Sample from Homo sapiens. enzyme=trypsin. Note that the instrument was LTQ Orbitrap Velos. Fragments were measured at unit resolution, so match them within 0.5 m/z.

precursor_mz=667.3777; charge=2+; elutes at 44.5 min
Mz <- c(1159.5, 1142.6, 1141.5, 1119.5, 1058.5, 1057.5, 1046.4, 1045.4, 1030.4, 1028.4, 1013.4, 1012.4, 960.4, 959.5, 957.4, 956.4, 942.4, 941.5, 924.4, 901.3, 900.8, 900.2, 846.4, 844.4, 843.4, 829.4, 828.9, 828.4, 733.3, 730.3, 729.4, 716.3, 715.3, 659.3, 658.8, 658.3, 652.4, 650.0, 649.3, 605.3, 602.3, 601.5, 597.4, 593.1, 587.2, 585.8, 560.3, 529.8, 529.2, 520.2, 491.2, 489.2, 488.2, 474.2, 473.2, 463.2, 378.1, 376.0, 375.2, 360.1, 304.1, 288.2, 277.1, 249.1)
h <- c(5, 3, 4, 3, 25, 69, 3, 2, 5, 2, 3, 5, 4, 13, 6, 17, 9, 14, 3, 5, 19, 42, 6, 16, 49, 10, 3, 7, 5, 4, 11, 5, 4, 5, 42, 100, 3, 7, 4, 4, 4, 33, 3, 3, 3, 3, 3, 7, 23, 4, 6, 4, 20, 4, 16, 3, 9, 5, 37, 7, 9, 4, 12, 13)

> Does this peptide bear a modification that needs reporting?
No modifications to list.

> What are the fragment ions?
288.2 [y(2)], 375.2 [y(3)], 1057.5 [y(9)], 529.2 [y(9)^2], 585.8 [y(10)^2], 277.1 [b(2)], 959.5 [b(8)], 1046.4 [b(9)], 1159.5 [b(10)], 941.5 [b(8)-18], 1028.4 [b(9)-18], 1141.5 [b(10)-18], 249.1 [a(2)], 658.3 [p-18^2], 376.0 [y(3) 13C], 1058.5 [y(9) 13C]

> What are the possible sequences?
YIPETLNKSIR, 99%

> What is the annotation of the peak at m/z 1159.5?
m/z: 1159.5 | Ion: b(10) | Description: the first 10 residues (YIPETLNKSI), charge 1+

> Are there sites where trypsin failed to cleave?
Cleavage did not occur after K8; the total is 1.